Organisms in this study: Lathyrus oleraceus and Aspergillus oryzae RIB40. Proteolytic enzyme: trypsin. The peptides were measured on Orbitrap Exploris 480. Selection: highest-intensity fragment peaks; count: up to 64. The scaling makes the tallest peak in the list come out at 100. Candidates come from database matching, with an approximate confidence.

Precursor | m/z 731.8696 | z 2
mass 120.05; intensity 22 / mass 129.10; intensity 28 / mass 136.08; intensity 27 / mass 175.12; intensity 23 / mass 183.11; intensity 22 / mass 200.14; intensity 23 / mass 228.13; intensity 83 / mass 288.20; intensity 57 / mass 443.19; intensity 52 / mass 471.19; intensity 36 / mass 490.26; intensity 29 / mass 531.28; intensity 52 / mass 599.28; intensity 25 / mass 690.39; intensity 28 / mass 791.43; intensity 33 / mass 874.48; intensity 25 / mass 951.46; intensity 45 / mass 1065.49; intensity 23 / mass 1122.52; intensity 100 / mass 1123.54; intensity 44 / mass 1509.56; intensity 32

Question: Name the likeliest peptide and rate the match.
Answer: INLGNC[+57.0215]TSLSDIR [almost certain, 99%]

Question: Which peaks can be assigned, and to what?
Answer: 1122.52 is y(10) | 228.13 is b(2) | 288.20 is y(2) | 951.46 is y(8) | 791.43 is y(7) | 490.26 is y(4) | 690.39 is y(6) | 200.14 is a(2) | 1065.49 is y(9) | 175.12 is y(1)

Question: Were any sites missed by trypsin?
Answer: None were missed.

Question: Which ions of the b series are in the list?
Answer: b2.

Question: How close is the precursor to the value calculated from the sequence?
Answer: The deviation from the calculated m/z of 731.8696 is 0.0 ppm.